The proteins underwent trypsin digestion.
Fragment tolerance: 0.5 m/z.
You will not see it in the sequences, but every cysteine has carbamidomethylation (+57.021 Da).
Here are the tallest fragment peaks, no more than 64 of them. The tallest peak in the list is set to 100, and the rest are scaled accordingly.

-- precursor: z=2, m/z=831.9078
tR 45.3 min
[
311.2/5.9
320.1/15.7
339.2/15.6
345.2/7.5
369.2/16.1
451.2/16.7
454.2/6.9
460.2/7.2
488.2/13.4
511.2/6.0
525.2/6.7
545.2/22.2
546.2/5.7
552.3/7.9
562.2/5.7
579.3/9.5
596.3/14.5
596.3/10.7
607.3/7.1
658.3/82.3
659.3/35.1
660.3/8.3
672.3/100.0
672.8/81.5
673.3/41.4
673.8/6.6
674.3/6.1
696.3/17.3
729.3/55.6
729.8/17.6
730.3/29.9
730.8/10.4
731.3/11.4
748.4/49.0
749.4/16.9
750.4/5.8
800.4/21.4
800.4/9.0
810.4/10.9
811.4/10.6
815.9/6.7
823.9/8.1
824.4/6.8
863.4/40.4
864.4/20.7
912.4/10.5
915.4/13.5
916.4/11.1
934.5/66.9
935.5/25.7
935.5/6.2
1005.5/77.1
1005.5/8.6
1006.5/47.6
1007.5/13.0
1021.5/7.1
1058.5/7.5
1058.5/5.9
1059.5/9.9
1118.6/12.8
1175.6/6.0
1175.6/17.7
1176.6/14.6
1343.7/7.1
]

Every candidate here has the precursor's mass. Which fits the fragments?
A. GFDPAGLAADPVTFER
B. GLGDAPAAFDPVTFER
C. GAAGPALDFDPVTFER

The answer is A.

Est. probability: 0.99
Annotated peaks:
320.1: b3
451.2: y3
460.2: a5
488.2: b5
545.2: b6
546.2: b6 iso1
552.3: y4
579.3: y11-H2O++
658.3: b7
659.3: b7 iso1
672.3: y13++
729.3: b8
729.8: y14++
748.4: y6
749.4: y6 iso1
800.4: b9
863.4: y7
864.4: y7 iso1
915.4: b10
934.5: y8
935.5: y8 iso1
1005.5: y9
1118.6: y10
1175.6: y11
1176.6: y11 iso1
1343.7: y13